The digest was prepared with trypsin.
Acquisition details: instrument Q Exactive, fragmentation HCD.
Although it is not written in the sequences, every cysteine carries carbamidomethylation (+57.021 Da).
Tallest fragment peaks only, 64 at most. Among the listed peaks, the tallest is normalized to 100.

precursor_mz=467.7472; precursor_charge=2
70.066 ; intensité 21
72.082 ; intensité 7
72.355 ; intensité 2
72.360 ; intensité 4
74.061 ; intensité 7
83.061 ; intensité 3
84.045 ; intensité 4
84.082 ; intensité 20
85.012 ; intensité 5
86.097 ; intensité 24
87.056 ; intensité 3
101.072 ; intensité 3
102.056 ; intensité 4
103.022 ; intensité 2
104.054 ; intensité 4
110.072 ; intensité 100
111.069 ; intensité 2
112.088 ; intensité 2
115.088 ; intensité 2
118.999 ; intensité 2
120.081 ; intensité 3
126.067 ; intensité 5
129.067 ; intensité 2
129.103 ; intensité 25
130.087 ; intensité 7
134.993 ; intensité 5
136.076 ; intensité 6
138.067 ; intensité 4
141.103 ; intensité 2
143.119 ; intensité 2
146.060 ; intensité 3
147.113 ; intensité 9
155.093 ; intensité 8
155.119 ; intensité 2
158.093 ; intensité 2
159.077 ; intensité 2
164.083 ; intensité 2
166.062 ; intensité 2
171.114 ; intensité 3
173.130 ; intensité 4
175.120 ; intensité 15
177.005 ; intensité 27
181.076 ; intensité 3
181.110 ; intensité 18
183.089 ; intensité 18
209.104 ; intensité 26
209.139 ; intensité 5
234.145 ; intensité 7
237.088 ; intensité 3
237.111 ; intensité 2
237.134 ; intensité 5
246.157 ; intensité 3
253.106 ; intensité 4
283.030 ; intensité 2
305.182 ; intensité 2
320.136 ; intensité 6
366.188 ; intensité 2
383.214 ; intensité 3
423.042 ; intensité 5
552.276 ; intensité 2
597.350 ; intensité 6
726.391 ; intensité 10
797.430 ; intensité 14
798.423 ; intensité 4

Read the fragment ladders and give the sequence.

Charge 2+ and m/z 467.7472 put the neutral mass of the precursor at 933.480 Da.

Here is the y series, read from the C-terminus and starting from water plus a proton (19.018):
y1 175.120: +156.102 = R
y2 246.157: +71.037 = A
y3 383.214: +137.057 = H
y5 597.350: +214.136 = possibly L/I + T (order not shown)
y6 726.391: +129.041 = E
y7 797.430: +71.039 = A
Difference between MH+ and the last y ion: 137.06 = H

b ions, from the N-terminus, starting at a proton (1.007):
b2 209.104: +208.097 = possibly A + H (order not shown)
b 552.276: +343.172 = unidentified residues
What is left from the last b ion to MH+ less water: 364.20 = unidentified residues

These singly charged ions give only part of the sequence: HAE<gap 214.136>HAR.

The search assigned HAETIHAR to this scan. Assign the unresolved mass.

The gap of 214.136 is TI, calculated 214.132.
The whole peptide comes to 933.478 Da, against 933.480 measured.

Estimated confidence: firm, 99%
Annotation: {"Imm-T": 74.06, "Imm-E-H2O": 84.05, "Imm-L/I": 86.10, "Imm-E": 102.06, "Imm-H": 110.07, "Imm-R-NH3": 112.09, "y1-NH3": 158.09, "y1": 175.12, "a2": 181.11, "b2": 209.10, "y2": 246.16, "b3-H2O": 320.14, "y3-NH3": 366.19, "y3": 383.21, "b5": 552.28, "y5": 597.35, "y6": 726.39, "y7": 797.43}